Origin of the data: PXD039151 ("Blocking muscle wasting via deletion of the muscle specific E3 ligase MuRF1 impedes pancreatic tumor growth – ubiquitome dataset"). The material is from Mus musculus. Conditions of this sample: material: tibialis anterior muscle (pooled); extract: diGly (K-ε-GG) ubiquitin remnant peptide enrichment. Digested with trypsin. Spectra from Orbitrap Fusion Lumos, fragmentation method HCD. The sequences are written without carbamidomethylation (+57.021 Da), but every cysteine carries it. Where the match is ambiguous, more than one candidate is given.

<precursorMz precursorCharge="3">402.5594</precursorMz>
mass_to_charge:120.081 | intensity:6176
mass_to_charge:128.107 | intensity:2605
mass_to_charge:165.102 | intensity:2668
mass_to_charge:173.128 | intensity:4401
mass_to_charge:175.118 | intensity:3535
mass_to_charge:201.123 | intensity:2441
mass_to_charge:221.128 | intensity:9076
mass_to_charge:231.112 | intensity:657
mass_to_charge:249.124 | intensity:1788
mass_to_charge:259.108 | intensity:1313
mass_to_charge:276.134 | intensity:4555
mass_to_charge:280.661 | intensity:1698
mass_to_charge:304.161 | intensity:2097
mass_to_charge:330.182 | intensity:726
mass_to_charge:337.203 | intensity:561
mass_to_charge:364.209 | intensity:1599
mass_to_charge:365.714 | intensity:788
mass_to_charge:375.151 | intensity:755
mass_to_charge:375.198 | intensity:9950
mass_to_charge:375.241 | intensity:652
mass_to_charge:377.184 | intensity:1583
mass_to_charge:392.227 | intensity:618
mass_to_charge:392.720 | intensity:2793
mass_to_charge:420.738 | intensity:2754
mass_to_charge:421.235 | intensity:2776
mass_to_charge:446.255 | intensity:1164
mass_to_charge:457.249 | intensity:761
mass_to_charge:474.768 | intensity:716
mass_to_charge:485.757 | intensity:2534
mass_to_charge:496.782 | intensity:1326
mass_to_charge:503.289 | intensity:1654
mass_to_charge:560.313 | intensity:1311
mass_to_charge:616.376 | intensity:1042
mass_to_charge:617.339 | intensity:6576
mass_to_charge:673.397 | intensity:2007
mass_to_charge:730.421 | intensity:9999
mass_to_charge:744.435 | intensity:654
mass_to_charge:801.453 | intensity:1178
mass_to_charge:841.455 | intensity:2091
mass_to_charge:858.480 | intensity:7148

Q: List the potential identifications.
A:
- VTFQLK(gg)AER, probability 0.99

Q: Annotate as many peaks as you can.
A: 120.08 immonium F | 173.13 a2 | 175.12 y1 | 201.12 b2 | 221.13 int(TF-CO) | 231.11 int(TF-H2O) | 249.12 int(TF) | 276.13 int(FQ) | 304.16 y2 | 330.18 b3-H2O | 365.71 y5++ | 375.20 y3 | 377.18 int(TFQ) | 420.74 y6-H2O++ | 421.24 y6-H2O++ 13C | 617.34 y4 | 730.42 y5 | 841.46 y6-NH3 | 858.48 y6

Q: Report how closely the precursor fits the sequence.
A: That is an error of 0.0 ppm, since the calculated m/z is 402.5594.